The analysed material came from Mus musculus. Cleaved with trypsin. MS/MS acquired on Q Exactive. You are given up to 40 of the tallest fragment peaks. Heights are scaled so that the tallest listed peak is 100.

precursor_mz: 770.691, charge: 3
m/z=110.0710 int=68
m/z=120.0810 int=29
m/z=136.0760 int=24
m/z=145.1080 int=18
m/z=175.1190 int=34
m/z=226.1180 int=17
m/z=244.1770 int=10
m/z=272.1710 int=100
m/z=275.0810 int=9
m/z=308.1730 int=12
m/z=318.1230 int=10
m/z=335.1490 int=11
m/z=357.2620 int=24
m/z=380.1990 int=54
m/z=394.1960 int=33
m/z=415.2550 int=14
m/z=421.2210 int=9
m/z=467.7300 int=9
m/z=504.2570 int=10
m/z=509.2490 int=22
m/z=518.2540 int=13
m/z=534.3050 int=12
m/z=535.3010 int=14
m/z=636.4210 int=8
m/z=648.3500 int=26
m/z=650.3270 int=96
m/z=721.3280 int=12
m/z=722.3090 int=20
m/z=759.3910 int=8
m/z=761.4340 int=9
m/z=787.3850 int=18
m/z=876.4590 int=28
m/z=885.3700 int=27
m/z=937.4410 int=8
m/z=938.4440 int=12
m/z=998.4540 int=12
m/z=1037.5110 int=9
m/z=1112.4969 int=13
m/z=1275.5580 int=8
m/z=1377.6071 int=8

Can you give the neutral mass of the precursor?
2309.051 Da, the result of (m/z minus 1.00728) times 3.

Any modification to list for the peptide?
Yes, this peptide carries an iTRAQ 4-plex tag on the N-terminus, carbamidomethylation on C12 and carbamidomethylation on C15.

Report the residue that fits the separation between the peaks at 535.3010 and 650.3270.
They sit 115.0260 apart, and that matches aspartate (D) (residue mass 115.0269).

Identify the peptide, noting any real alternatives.
* [+144.1021]-YLNDHFTYNLYC[+57.0215]NIC[+57.0215]R: 99%

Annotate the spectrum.
b4 at 650.3270 | imm H at 110.0710 | y1 at 175.1190 | b5^2+ at 394.1960 | imm F at 120.0810 | y6 at 885.3700 | imm Y at 136.0760 | b7-18^2+ at 509.2490 | y5 at 722.3090 | b5 at 787.3850 | whole tag at 145.1080 | b3 at 535.3010 | b7^2+ at 518.2540 | y8 at 1112.4969 | y7 at 998.4540 | b1 at 308.1730 | y2 at 335.1490 | y2-17 at 318.1230 | b6^2+ at 467.7300 | C[+57.0215]N internal at 275.0810 | y9 at 1275.5580 | a5 at 759.3910

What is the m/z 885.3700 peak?
The peak at m/z 885.3700 is the ion y6, which here means the last 6 residues (YCNICR), charge 1+.

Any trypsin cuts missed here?
Zero missed sites.